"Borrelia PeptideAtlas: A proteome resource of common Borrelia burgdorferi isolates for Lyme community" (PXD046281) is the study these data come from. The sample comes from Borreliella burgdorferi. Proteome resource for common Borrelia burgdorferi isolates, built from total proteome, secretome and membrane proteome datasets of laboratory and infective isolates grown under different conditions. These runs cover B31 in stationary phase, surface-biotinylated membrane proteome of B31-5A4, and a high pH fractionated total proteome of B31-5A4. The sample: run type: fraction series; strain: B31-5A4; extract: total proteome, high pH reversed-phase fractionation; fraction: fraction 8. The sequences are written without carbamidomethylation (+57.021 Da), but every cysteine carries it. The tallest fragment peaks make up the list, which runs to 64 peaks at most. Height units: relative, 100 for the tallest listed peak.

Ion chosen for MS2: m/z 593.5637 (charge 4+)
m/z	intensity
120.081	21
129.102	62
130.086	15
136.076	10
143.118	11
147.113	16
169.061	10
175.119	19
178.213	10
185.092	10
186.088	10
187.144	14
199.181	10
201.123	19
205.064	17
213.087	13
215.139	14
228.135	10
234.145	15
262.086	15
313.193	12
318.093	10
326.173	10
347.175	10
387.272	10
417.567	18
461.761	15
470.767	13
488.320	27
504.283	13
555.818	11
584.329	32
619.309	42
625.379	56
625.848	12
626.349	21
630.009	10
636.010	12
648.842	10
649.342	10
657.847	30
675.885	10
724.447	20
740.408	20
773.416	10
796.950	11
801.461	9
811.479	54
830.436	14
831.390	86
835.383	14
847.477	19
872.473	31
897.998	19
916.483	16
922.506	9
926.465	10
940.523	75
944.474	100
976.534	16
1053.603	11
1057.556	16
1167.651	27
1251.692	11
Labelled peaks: imm. F (120.081), y_1 (175.119), DP-CO internal (185.092), TL-CO internal (187.144), M(ox)G internal (205.064), DP internal (213.087), TL internal (215.139), GGI internal (228.135), M(ox)GG internal (262.086), y_5^2+ (313.193), PDL internal (326.173), y_3 (387.272), y_8-H2O^2+ (461.761), y_8^2+ (470.767), y_4 (488.320), b_4 (504.283), y_10^2+ (555.818), y_11^2+ (584.329), b_5 (619.309), y_5 (625.379), y_12-CH4SO^2+ (625.848), y_12-H2O^2+ (648.842), y_12-H2O^2+ M+1 (649.342), y_12^2+ (657.847), y_6 (724.447), y_7 (811.479), b_7 (831.390), a_8 (916.483), y_8-H2O (922.506), b_8-H2O (926.465), y_8 (940.523), b_8 (944.474), y_9 (1053.603), b_9 (1057.556), y_11 (1167.651)
Likeliest peptide: KFLDDPDLIM(ox)GGIESVHTLVR
Confidence: almost certain, 99%
Competing matches: none
Theoretical neutral mass: 2370.2253 Da
Mass error: +0.2 ppm
Matched intensity: 65%
Order not fixed by the main ion series: K1-D4, P6-D7, L19-V20